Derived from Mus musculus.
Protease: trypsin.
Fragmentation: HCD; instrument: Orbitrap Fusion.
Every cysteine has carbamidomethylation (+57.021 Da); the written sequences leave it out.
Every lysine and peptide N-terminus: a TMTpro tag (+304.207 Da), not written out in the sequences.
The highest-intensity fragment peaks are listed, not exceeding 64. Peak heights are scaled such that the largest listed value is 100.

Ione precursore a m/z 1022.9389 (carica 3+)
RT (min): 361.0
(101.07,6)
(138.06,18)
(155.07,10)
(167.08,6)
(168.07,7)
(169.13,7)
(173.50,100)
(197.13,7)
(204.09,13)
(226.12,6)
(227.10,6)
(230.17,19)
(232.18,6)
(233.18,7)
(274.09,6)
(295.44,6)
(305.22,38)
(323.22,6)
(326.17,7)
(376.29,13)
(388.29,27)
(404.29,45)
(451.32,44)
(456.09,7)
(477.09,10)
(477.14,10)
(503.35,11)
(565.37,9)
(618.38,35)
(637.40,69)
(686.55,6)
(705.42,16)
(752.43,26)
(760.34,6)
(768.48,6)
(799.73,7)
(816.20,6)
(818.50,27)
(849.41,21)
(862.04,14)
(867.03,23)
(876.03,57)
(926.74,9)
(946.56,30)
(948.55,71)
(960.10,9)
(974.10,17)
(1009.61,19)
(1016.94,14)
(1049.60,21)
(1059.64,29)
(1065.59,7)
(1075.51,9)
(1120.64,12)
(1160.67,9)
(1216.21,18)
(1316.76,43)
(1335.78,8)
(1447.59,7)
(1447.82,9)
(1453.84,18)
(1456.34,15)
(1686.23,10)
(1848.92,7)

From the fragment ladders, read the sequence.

Precursor: m/z 1022.9389; charge: 3+; neutral mass: 3065.795 Da.

y series (read from the C-terminus; start 19.018, water plus a proton):
y1 451.32: +432.30 = K(+304.21)
y2 637.40: +186.08 = W
y3 752.43: +115.03 = D
y5 948.55: +196.12 = tentatively P + V, order unknown
y6 1049.60: +101.05 = T
y7 1120.64: +71.04 = A
y9 1316.76: +196.12 = tentatively P + V, order unknown
From the last y ion to the intact peptide (MH+): 1750.04 = a gap (residues unknown)

Start at 1.007 (a proton) and follow the b series from the N-terminus:
b1 404.29: +403.28 = V with the terminal +304.21
b2 503.35: +99.06 = V
b3 618.38: +115.03 = D
b4 705.42: +87.04 = S
b5 818.50: +113.08 = L/I
b6 946.56: +128.06 = Q
b7 1059.64: +113.08 = L/I

From b 1059.64, y 1316.76 and the neutral mass: 691.41 = a gap (residues unknown)

The steps fix VVDSLQL{691.41}{196.12}AT{196.12}DWK, where a mass stands for residues that they leave open. Each L may be isoleucine.

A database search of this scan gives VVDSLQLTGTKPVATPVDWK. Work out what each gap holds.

The gap of 691.41 is TGTK(tmtpro), calculated 691.419.
The gap of 196.12 is PV, calculated 196.121.
The gap of 196.12 is PV, calculated 196.121.
The whole peptide comes to 3065.795 Da, against 3065.795 measured.

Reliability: 0.99
Fragment annotation: 948.55 = y5, 637.40 = y2, 876.03 = b11++, 404.29 = b1, 451.32 = y1, 1316.76 = y9, 305.22 = whole tag, 618.38 = b3, 946.56 = b6, 1059.64 = b7, 818.50 = b5, 752.43 = y3, 867.03 = b11-H2O++, 1049.60 = y6, 1009.61 = b14++, 1216.21 = y17-H2O++, 974.10 = b13++, 705.42 = b4, 1016.94 = precursor-H2O+++, 376.29 = a1, 1120.64 = y7, 503.35 = b2, 169.13 = internal PV-CO, 197.13 = internal PV, 101.07 = imm. Q